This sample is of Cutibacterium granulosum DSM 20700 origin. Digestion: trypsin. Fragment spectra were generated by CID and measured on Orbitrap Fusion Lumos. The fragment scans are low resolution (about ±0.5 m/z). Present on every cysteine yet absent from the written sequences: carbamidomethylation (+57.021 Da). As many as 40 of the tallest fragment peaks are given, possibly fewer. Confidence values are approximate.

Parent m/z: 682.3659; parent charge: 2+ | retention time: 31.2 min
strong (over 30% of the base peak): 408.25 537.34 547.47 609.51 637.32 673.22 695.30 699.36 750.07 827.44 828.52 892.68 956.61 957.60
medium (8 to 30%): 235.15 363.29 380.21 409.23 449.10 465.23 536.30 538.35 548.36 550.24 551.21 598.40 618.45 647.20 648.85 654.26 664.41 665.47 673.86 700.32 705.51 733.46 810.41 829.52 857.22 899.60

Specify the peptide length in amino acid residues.
Residues: 13.

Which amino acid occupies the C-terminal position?
Lysine (K).

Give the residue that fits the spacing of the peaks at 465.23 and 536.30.
A gap of 71.07 fits alanine (A), residue mass 71.04.

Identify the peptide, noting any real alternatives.
GNVHGAYKPGHVK
Confidence in the match: 0.99

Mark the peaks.
956.61 is y9+, 537.34 is y5+, 609.51 is b12++, 547.47 is y10++, 828.52 is y7+, 957.60 is y9+ isotope, 673.22 is precursor-H2O++, 699.36 is b7+, 408.25 is b4+, 827.44 is b8+, 536.30 is b6+, 665.47 is y6+, 380.21 is a4+, 829.52 is y7+ isotope, 810.41 is b8-NH3+, 465.23 is b5+, 899.60 is y8+, 538.35 is y5+ isotope, 700.32 is b7+ isotope

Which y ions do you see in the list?
y5, y6, y7, y8, y9 and y10.

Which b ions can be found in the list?
b4, b5, b6, b7, b8 and b12.

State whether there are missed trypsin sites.
Missed sites: 0.